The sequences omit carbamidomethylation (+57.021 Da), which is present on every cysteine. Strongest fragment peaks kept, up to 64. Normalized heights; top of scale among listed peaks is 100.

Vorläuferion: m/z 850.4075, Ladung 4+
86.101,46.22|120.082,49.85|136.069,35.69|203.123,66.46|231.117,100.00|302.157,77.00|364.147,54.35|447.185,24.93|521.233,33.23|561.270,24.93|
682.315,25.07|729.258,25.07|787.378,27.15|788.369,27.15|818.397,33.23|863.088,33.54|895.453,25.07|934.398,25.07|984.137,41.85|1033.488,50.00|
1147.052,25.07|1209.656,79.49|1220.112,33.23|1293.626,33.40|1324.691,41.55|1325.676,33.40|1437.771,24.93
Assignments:
- 1209.656: y10
- 1324.691: y11
- 1437.771: y12
- 895.453: y15^2+
- 1220.112: y21^2+
- 1293.626: y22^2+
- 984.137: y25^3+
- 231.117: b2
- 302.157: b3
- 818.397: y14-NH3^2+
- 203.123: a2
- 120.082: Imm-F
Candidate peptides:
1) MVAFSNYFFDTTQGHSQIN[Deamidated]GCTVRNVYIK [fairly confident, 90%]
Elemental formula: C151H224N40O46S2 | Monoisotopic mass: 3397.5860 Da | Precursor mass error: +4.4 ppm | Intensity explained: 55% | Backbone bonds with an ion: 9 of 28 | Species: Escherichia coli | Observed mass: 3397.601 Da

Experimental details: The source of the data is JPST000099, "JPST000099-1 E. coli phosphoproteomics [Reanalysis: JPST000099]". Species: Escherichia coli. Conditions of this sample: extract: phosphopeptide enrichment. Peptides were produced with trypsin as the protease. Instrument for these spectra: TripleTOF 5600.